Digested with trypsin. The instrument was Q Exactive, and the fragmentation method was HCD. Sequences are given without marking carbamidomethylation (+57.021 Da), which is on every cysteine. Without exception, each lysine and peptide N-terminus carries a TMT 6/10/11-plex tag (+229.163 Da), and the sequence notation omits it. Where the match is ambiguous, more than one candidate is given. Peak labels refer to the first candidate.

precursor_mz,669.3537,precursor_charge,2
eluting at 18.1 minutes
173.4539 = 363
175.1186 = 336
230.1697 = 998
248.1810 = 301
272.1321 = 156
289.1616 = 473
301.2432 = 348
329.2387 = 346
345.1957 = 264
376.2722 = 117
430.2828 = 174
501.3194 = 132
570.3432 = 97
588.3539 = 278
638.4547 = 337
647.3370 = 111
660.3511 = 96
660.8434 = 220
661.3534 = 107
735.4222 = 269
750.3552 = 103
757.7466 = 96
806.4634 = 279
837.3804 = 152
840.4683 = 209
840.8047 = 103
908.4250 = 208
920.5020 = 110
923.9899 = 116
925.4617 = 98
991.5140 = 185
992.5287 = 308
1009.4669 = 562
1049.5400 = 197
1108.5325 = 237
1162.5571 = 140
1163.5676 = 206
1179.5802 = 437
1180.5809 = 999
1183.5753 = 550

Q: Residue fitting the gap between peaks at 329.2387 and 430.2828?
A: The interval measures 101.0441 and matches threonine (T), residue mass 101.0477.

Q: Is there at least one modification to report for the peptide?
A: None.

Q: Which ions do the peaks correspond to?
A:
175.1186: y1
230.1697: intact tag
272.1321: y2-NH3
289.1616: y2
301.2432: a1
329.2387: b1
430.2828: b2
501.3194: b3
570.3432: b4-H2O
588.3539: b4
660.3511: precursor-H2O++
660.8434: precursor-NH3++
735.4222: b5
750.3552: y6
806.4634: b6
837.3804: y7
908.4250: y8
920.5020: b7
1009.4669: y9
1049.5400: b8
1163.5676: b9

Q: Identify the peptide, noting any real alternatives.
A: VTASFANENR
ID confidence: secure
Also possible: none

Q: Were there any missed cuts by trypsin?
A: The peptide contains none.

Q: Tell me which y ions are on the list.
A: y1, y2, y6, y7, y8 and y9.